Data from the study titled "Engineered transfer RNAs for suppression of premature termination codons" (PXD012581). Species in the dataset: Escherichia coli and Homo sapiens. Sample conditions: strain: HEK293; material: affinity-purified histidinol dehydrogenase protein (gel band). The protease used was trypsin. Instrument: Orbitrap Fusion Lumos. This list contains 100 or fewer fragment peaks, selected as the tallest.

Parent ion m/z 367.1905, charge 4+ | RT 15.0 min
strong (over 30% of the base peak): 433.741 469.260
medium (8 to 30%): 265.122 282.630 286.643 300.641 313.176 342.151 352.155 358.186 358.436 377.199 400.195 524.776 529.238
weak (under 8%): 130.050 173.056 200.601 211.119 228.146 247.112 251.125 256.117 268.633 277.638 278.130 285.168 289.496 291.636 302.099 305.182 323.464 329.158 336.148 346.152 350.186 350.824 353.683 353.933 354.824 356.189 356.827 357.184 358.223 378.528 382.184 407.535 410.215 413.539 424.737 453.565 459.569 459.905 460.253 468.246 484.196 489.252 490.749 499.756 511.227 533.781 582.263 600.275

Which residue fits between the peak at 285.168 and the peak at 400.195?
The match is aspartate (D): gap 115.027, residue mass 115.027.

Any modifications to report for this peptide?
No modification to report.

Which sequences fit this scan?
{"ARGDEALREYSAK": 0.99}

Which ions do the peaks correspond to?
y7 2+ = 433.74 | y8 2+ = 469.26 | b5 2+ = 265.12 | b6 2+ = 300.64 | y6 2+ = 377.20 | b5 = 529.24 | y8 3+ = 313.18 | y9-H2O 2+ = 524.78 | b4 = 400.20 | b6-H2O 2+ = 291.64 | y9 2+ = 533.78 | y3 = 305.18 | b4 2+ = 200.60 | b5-H2O 2+ = 256.12 | y7 3+ = 289.50 | b9 2+ = 499.76 | internal GD = 173.06 | b2 = 228.15 | y7-H2O 2+ = 424.74 | b6 = 600.28 | b4-H2O = 382.18 | internal RGD = 329.16 | b9-H2O 2+ = 490.75 | b7 2+ = 357.18 | parent 3+ = 489.25 | internal GDE = 302.10 | b6-H2O = 582.26 | y8-H2O 2+ = 460.25 | b2-NH3 = 211.12 | y9 3+ = 356.19 | y11 3+ = 413.54 | y4 = 468.25 | b3 = 285.17 | b5-H2O = 511.23

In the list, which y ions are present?
y3, y4, y6, y7, y8, y9 and y11.